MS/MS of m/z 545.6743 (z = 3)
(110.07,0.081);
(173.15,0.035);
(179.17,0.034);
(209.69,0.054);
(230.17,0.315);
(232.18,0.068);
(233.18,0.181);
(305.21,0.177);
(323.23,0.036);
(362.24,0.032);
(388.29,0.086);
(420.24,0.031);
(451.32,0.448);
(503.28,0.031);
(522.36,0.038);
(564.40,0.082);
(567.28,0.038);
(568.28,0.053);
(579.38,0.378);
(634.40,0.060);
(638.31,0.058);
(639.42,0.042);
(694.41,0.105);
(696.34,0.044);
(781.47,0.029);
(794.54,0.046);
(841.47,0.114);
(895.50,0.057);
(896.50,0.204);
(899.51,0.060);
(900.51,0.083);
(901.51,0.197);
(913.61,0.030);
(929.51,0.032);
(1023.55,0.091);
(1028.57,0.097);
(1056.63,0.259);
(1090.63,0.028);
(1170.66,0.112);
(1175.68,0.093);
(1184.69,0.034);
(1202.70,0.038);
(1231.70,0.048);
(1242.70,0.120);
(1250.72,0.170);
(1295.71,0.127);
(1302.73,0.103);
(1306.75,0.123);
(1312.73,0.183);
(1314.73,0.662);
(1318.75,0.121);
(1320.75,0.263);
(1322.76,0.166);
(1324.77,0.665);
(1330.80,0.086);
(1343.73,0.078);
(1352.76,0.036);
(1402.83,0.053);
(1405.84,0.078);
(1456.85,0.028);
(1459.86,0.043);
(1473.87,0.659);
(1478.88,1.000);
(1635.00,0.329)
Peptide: (+304.21)-GK(+304.21)FDGAK(+304.21), 99%
Modifications: a TMTpro tag on the N-terminus, a TMTpro tag on K2 and a TMTpro tag on K7 | Molecular formula: C56[13C]21H126N12[15N]6O19 | Bond coverage: 6 of 6 | Protein: High mobility group protein B3 (HMGB3, A0A9F2R5V1) | Species: Python bivittatus | Neutral mass: 1634.001 Da
Peak labels: 451.32 y1, 579.38 y3, 1635.00 precursor, 1056.63 b4, 305.21 whole tag, 841.47 y5, 694.41 y4, 794.54 b2, 522.36 y2, 1184.69 b6, 362.24 b1, 913.61 a3

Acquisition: Origin (species): Python bivittatus. Sample conditions: material: heart ventricle tissue; mixed: pooled feeding timepoints (TMT multiplex). The proteins had been digested by trypsin. MS instrument: Q Exactive HF-X. These are deconvoluted peaks, so an ion of higher charge, the precursor included, can appear at its 1+ m/z.